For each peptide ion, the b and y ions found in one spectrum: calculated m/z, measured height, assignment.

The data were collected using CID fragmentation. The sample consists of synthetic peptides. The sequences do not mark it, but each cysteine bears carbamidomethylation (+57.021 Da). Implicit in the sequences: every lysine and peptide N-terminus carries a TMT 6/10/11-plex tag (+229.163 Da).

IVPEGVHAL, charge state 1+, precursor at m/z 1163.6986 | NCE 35
340.198	4	y3
343.254	6	b1
442.323	33	b2
496.288	6	y5
539.375	2	b3
625.330	2	y6
668.418	32	b4
722.383	100	y7
725.440	34	b5
821.452	33	y8
824.508	78	b6
961.567	90	b7
1032.604	100	b8

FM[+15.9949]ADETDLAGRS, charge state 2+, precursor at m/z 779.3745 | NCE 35
377.239	11	b1
503.294	100	y5
710.338	33	b4
719.368	22	y7
726.853	22	b11 2+
848.411	67	y8
1034.475	11	y10
1055.455	67	b7

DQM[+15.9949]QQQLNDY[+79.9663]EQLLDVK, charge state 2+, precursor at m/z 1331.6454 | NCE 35
376.276	12	y1
473.256	14	b2
475.344	100	y2
590.371	45	y3
620.291	7	b3
658.839	1	y8 2+
703.455	30	y4
716.352	1	y9 2+
748.350	11	b4
816.539	22	y5
829.916	3	y11 2+
876.408	23	b5
893.945	4	y12 2+
944.598	20	y6
957.974	5	y13 2+
1004.467	34	b6
1022.003	2	y14 2+
1073.640	14	y7
1095.521	4	y15 2+
1117.551	30	b7
1159.551	9	y16 2+
1231.594	26	b8
1316.670	33	y8
1346.621	41	b9
1431.697	20	y9
1545.740	39	y10
1589.651	7	b10
1658.824	27	y11
1718.693	13	b11
1786.883	1	y12
1846.752	10	b12
1914.941	1	y13
1959.836	12	b13

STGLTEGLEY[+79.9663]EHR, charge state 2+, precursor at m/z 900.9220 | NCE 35
312.178	30	y2
317.202	11	b1
418.250	11	b2
441.220	3	y3
475.271	20	b3
492.203	3	y7 2+
556.724	1	y8 2+
588.355	33	b4
607.248	1	y9 2+
663.790	2	y10 2+
684.250	49	y4
689.403	27	b5
692.301	4	y11 2+
742.825	7	y12 2+
813.293	27	y5
818.446	100	b6
875.467	33	b7
926.377	11	y6
983.398	97	y7
988.551	28	b8
1112.441	11	y8
1117.594	48	b9
1213.489	34	y9
1326.573	8	y10
1360.624	9	b10
1383.594	17	y11
1484.642	16	y12
1489.666	37	b11
1626.725	30	b12

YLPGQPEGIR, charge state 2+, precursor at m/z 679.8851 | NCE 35
345.224	21	y3
393.234	47	b1
483.772	1	y9 2+
506.318	55	b2
571.320	12	y5
603.370	1	b3
660.392	4	b4
699.378	1	y6
756.400	5	y7
788.450	33	b5
853.453	100	y8
966.537	29	y9
1014.546	21	b7
1071.567	5	b8
1184.651	8	b9